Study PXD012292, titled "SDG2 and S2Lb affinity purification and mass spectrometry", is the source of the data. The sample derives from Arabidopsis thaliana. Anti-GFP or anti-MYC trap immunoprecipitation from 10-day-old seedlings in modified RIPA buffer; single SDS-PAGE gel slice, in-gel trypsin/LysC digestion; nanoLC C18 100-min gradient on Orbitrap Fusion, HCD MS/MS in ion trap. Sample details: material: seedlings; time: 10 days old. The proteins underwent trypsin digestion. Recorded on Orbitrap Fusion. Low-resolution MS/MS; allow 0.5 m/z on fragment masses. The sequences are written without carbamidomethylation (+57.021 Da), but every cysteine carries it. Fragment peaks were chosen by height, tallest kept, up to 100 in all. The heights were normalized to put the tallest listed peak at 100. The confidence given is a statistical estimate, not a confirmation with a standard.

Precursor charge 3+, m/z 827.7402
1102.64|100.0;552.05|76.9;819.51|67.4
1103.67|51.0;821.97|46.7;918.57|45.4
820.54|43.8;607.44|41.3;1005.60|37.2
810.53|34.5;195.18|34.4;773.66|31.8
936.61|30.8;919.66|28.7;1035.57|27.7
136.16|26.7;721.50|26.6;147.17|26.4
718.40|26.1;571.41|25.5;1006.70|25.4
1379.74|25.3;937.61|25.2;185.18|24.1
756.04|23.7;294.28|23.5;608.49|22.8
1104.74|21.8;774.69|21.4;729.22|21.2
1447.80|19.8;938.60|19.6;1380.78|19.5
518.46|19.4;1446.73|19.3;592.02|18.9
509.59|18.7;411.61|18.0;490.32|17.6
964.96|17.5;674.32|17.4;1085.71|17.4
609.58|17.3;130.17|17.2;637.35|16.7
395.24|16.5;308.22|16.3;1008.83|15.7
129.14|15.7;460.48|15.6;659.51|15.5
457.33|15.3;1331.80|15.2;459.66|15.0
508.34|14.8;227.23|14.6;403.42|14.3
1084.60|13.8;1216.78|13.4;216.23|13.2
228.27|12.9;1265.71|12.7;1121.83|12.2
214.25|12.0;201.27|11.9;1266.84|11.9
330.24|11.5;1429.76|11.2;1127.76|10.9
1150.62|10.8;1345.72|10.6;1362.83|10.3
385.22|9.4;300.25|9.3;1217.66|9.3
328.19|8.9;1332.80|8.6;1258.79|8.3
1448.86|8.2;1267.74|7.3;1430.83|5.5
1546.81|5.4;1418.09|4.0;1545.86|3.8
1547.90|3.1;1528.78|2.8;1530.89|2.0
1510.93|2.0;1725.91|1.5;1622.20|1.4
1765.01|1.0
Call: GHLSLVNTNVDDNPSVTFNYFK
P(correct): 0.99
PTMs: none; Elemental formula: C111H165N29O36; Calculated mass: 2480.1972 Da; Precursor mass error: +0.6 ppm; Backbone bonds with an ion: 19 of 21; Order not shown by the fragments: G1-H2, T8-N9
Peak identities: 129.14 y1-H2O+; 130.17 y1-NH3+; 136.16 immonium Y; 147.17 y1+; 195.18 b2+; 294.28 y2+; 308.22 b3+; 395.24 b4+; 457.33 y3+; 490.32 b5-H2O+; 508.34 b5+; 518.46 b10++; 552.05 y9++; 571.41 y4+; 607.44 b6+; 718.40 y5+; 721.50 b7+; 773.66 y13++; 819.51 y6+; 820.54 y6+ M+1; 821.97 precursor-H2O+++; 918.57 y7+; 919.66 y7+ M+1; 936.61 b9+; 1005.60 y8+; 1006.70 y8+ M+1; 1084.60 y9-H2O+; 1102.64 y9+; 1103.67 y9+ M+1; 1150.62 b11+; 1216.78 y10+; 1217.66 y10+ M+1; 1265.71 b12+; 1266.84 b12+ M+1; 1331.80 y11+; 1332.80 y11+ M+1; 1379.74 b13+; 1380.78 b13+ M+1; 1446.73 y12+; 1447.80 y12+ M+1; 1528.78 y13-NH3+; 1546.81 b15-NH3+; 1547.90 b15-NH3+ M+1